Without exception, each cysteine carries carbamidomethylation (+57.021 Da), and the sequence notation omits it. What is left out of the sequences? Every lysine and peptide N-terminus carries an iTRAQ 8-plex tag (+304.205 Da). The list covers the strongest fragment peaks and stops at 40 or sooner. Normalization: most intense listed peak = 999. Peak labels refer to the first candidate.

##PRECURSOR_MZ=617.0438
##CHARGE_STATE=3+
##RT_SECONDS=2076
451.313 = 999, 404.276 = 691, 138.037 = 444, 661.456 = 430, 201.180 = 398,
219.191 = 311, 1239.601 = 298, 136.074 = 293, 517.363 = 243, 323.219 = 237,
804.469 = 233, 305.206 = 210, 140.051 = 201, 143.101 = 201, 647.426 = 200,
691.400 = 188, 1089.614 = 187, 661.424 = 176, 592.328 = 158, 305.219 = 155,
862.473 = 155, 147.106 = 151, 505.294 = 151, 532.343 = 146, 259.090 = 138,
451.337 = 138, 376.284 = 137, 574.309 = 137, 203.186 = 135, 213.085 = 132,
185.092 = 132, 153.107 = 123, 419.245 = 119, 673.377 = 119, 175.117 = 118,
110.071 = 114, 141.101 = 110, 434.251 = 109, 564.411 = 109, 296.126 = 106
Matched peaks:
  451.31 y1 +K
  564.41 y2 +L
  661.46 y3 +P
  434.25 b1 +E
  505.29 b2 +A
  592.33 b3 +S
  691.40 b4 +V
  804.47 b5 +L
  1089.61 b8 +LGD
  574.31 b3-H2O
  673.38 b4-H2O
Match: EASVLLGDVPLK [0.99]
Elemental formula: C70[13C]14H145N19[15N]2O24
Precursor error: -4.6 ppm
Intensity explained: 32%
Cleavages seen: 9 of 11
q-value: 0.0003
Observed mass: 1848.110 Da
Residues the ladder does not order: L6-D8

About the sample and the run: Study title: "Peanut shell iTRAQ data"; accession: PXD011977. The sample derives from Arachis hypogaea. Experimental condition: run type: fraction series; material: shell; extract: high-pH reversed-phase peptide fraction; itraq channels: mixed treatment conditions. The protease here was trypsin. Recorded on TripleTOF 5600.